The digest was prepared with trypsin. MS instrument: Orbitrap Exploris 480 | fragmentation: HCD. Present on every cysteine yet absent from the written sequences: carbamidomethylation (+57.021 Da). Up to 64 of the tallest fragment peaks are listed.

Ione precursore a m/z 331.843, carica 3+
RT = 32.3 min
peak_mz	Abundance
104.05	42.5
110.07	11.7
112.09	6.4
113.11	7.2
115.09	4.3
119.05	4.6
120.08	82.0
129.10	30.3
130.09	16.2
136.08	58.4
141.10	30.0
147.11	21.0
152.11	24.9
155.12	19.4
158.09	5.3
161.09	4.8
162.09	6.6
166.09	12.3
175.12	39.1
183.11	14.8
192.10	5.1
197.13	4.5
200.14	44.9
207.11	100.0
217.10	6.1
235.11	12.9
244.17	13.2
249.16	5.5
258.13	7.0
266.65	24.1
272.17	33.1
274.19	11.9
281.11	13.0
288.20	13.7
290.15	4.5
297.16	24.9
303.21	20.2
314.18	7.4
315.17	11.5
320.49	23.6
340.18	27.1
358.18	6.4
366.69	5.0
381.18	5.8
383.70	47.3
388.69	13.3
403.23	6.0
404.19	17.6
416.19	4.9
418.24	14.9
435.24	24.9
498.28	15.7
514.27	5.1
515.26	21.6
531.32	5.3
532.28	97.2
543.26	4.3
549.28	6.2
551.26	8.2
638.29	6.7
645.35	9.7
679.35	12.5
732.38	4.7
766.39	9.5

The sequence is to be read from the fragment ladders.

With a charge of 3+, the precursor at m/z 331.843 amounts to 992.507 Da as a neutral molecule.

From a start of water plus a proton (19.018), the y ions read from the C-terminal end:
y1 147.11: +128.09 = K
y2 303.21: +156.10 = R
y3 418.24: +115.03 = D
y4 532.28: +114.04 = N
y5 679.35: +147.07 = F
y6 766.39: +87.04 = S
From the end of the y ladder to the whole peptide (MH+): 227.12 = possibly A + R, or L/I + N, or Q + V

The steps fix [227.12]SFNDRK, where a mass stands for residues that they leave open.

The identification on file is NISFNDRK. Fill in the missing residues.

227.12: NI, 227.127 by calculation
The whole peptide comes to 992.504 Da, against 992.507 measured.

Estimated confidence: 0.99
Fragment assignments: 147.11: y1, 303.21: y2, 152.11: y2++, 418.24: y3, 532.28: y4, 266.65: y4++, 679.35: y5, 340.18: y5++, 766.39: y6, 383.70: y6++, 315.17: b3, 129.10: y1-H2O, 130.09: y1-NH3, 514.27: y4-H2O, 515.26: y4-NH3, 258.13: y4-NH3++, 297.16: b3-H2O, 200.14: a2, 207.11: internal SF-CO, 217.10: internal SF-H2O, 235.11: internal SF, 112.09: imm R-NH3, 120.08: imm F